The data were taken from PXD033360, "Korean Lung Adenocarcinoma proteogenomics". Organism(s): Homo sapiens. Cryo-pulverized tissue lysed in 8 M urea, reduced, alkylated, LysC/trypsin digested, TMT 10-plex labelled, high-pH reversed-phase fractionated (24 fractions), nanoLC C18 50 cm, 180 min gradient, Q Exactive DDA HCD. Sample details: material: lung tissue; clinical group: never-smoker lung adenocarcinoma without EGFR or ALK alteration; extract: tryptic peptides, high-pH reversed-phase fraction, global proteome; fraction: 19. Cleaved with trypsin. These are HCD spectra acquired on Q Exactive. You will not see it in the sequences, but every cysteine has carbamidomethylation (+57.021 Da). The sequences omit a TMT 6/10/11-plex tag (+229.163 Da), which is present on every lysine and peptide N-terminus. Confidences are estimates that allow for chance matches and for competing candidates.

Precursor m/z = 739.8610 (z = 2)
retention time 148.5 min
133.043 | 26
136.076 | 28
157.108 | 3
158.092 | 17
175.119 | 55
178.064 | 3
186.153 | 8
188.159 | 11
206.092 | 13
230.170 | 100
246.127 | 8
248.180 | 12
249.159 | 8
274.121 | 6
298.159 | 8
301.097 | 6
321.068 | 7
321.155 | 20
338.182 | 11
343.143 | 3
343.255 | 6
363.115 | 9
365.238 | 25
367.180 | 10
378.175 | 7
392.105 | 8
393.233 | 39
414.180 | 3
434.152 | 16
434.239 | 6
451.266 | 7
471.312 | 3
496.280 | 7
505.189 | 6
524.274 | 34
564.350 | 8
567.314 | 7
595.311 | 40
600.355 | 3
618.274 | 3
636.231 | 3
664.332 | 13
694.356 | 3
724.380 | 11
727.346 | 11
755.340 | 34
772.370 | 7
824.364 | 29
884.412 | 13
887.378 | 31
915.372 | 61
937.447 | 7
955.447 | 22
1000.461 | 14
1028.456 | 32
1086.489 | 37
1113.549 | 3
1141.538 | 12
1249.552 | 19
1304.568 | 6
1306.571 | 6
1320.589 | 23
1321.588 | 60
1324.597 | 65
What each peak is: y1 (175.119), y2 (338.182), y3 (451.266), y4 (564.350), y5 (724.380), y6 (884.412), y7 (955.447), y8 (1086.489), b1 (393.233), b2 (524.274), b3 (595.311), b4 (755.340), b5 (915.372), b6 (1028.456), b7 (1141.538), y1-H2O (157.108), y1-NH3 (158.092), y2-NH3 (321.155), y3-NH3 (434.239), a1 (365.238), a2 (496.280), a3 (567.314), a4 (727.346), a5 (887.378), a6 (1000.461), a7 (1113.549), CL-CO internal (246.127), CL internal (274.121), CC internal (321.068), MAC internal (363.115), ACC internal (392.105), CCL internal (434.152), ACCL internal (505.189), immonium C(cam) (133.043), immonium Y (136.076), tag ion (230.170)
Proposed sequence: YMACCLLYR (confidence 0.99)
PTMs: only the fixed ones; Theoretical neutral mass: 1477.7083 Da; Error: -0.6 ppm; Intensity explained: 69%; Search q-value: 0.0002; Order taken from the database: none